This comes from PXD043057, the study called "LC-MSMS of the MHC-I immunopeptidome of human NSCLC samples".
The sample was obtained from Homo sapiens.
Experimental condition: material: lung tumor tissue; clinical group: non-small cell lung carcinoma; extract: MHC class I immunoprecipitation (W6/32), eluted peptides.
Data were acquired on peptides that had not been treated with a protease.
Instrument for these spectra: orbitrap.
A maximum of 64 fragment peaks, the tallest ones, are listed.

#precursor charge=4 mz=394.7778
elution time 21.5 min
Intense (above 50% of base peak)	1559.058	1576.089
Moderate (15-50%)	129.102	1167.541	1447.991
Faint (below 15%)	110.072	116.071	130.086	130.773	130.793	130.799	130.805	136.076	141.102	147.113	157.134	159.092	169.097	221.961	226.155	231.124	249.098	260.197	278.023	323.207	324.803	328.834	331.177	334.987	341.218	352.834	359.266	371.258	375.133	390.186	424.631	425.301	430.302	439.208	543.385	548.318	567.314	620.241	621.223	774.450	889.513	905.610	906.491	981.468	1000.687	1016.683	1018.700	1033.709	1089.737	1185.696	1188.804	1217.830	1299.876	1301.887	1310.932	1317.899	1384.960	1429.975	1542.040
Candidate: KHKRKKVKLAVLK
How sure: very strong
Competing matches: none in contention
PTMs: none
Monoisotopic mass: 1575.0824 Da
Intensity explained: 40%
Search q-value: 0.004
From protein: Ubiquitin-ribosomal protein eS31 fusion protein (RPS27A, P62979)
Taxon: Homo sapiens
Interpreted peaks: parent = 1576.09, y12 = 1447.99, y1-18 = 129.10, y1 = 147.11, y4 = 430.30, b7 = 905.61, y11 = 1310.93, y1-17 = 130.09, b12 = 1429.98, y2 = 260.20, b10 = 1217.83, b11-17 = 1299.88, b8 = 1033.71, H immonium = 110.07, b8-17 = 1016.68, y3 = 359.27, y5 = 543.39